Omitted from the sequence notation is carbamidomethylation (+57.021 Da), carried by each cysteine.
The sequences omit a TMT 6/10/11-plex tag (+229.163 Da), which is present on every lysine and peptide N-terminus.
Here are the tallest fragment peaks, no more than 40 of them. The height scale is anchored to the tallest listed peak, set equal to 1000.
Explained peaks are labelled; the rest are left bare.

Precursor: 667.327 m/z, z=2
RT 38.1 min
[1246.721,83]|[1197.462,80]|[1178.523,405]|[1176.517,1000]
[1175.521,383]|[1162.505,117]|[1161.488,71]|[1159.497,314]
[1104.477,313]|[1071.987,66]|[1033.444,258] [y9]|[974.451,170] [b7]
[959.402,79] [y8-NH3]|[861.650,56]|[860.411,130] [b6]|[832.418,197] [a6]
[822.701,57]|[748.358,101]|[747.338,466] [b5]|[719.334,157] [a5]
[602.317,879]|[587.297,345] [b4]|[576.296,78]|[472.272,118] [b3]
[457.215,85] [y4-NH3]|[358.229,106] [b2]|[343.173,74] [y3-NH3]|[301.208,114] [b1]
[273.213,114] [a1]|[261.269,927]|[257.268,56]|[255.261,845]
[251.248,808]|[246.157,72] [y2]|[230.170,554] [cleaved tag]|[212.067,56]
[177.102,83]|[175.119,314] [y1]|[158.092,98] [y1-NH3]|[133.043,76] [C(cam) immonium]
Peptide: AGNDCLNNAR - 99%
Modifications: only the fixed ones
Molecular formula: C49[13C]4H89N18[15N]O19S
Cleavages seen: 9 of 9
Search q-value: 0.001
Order not shown by the fragments: none

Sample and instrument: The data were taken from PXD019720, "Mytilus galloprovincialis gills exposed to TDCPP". The sample originates from Mytilus galloprovincialis. Recorded for this sample: run type: fraction series; material: gills; mixed conditions: control, solvent control (acetone) and TDCPP 10 µg/L at 7 and 28 days; extract: high pH reversed-phase peptide fraction; fraction: fraction 2. Protease for the digest: trypsin. MS instrument: LTQ Orbitrap Elite.